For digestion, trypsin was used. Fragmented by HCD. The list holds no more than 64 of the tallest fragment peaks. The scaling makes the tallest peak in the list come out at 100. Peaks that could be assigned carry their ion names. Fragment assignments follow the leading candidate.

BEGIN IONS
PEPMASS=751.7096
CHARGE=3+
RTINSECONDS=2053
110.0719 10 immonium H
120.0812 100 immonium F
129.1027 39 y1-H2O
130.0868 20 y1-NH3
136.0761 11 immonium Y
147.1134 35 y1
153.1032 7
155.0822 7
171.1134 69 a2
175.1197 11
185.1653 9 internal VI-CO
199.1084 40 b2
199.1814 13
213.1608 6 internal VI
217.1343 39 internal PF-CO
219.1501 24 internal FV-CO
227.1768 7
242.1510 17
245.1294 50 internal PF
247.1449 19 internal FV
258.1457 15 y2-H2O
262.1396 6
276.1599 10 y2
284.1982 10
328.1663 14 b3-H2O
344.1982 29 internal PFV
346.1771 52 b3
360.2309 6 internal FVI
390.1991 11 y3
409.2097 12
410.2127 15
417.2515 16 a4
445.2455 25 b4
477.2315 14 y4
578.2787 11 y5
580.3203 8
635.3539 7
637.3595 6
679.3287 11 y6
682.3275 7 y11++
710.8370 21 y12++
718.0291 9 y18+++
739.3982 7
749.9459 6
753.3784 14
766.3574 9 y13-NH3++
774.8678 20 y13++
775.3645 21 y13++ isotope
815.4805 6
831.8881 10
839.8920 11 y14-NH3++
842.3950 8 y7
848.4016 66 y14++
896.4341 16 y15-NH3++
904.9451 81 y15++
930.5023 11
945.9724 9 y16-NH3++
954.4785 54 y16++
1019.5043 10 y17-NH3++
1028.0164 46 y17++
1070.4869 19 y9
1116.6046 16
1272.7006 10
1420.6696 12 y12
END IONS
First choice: TPFVIFQGHRPMYTTSNEK (very strong, 99%)
Modified residues: none | Monoisotopic mass: 2252.1048 Da | Precursor error: +1.0 ppm | Explained intensity: 84% | Bonds covered: 16 of 18 | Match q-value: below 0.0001 | Order not shown by the fragments: H9-R10, P11-M12